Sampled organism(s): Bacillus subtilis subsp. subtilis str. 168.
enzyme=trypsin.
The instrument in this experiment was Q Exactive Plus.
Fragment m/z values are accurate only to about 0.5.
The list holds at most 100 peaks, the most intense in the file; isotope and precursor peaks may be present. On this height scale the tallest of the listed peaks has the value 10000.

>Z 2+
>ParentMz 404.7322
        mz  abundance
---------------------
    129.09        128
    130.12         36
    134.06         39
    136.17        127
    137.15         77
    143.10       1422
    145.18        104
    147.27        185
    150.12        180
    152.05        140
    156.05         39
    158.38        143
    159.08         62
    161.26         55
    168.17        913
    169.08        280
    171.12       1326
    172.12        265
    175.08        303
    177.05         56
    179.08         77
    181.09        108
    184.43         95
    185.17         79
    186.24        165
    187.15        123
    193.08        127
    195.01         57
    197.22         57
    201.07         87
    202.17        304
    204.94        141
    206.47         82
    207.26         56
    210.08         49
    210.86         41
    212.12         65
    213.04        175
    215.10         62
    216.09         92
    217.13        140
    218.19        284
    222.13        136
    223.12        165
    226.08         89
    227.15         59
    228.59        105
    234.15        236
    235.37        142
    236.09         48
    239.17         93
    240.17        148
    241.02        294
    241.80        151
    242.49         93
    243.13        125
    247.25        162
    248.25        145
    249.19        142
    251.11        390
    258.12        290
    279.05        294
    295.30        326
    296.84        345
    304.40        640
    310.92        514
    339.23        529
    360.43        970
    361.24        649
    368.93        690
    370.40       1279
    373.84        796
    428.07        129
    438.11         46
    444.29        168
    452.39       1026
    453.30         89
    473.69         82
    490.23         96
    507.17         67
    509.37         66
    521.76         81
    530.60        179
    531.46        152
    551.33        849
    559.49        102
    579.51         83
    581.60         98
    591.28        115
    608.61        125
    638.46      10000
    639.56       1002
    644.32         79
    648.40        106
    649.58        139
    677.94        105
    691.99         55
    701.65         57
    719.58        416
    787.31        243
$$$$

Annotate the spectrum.
143.10 a2
171.12 b2
218.19 y2
258.12 b3
339.23 b4-H2O
360.43 y7-H2O 2+
452.39 y4
453.30 y4 iso1
551.33 y5
638.46 y6
639.56 y6 iso1
719.58 y7-H2O

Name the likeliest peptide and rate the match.
AVSVAYAK
Match probability: 0.99

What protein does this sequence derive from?
General stress protein 39 (ydaD, P80873), residues 57 to 64.

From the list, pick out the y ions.
y2, y4, y5 and y6.

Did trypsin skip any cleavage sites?
Missed cleavages: none.